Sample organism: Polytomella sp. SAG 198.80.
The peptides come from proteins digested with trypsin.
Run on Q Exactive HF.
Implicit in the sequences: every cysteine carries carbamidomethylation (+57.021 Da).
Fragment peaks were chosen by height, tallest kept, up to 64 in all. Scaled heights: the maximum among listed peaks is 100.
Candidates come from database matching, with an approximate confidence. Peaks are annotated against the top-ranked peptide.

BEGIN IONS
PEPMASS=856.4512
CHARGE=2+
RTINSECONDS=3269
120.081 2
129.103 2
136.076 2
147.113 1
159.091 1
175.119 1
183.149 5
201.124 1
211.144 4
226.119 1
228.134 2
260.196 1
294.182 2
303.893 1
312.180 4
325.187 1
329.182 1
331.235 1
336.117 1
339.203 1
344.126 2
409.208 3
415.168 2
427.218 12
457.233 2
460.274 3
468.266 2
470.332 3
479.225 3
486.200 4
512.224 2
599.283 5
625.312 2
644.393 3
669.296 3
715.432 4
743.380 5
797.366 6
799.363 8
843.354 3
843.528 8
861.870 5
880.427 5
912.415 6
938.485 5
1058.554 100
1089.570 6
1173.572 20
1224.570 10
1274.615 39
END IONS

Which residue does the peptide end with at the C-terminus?
K, lysine.

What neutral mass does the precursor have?
1710.888 Da. Working: subtract the proton mass 1.00728 from the m/z, then multiply by 2.

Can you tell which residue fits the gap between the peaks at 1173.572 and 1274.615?
It works out to 101.043, which fits threonine (T) (residue mass 101.048).

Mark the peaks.
* 129.10 = a2
* 147.11 = y1
* 183.15 = int. PL-CO
* 211.14 = int. PL
* 226.12 = int. GAP
* 228.13 = b3
* 260.20 = y2
* 325.19 = b4
* 331.24 = y3
* 339.20 = int. GAPL
* 344.13 = int. DPM
* 427.22 = int. PLTD
* 460.27 = y4
* 486.20 = int. PMDAA
* 599.28 = int. PMDAAI
* 644.39 = y6
* 715.43 = y7
* 1058.55 = y10
* 1173.57 = y11
* 1274.62 = y12

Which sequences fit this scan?
#1 VGAPLTDPMDAAIEALK (prob. 99%)

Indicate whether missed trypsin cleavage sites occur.
Missed cleavages: none.

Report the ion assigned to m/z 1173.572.
That peak, m/z 1173.572, is y11: the last 11 residues (DPMDAAIEALK), charge 1+.

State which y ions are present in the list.
y1, y2, y3, y4, y6, y7, y10, y11 and y12.

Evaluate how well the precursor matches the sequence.
We calculate m/z 856.4504, so the error is +0.9 ppm.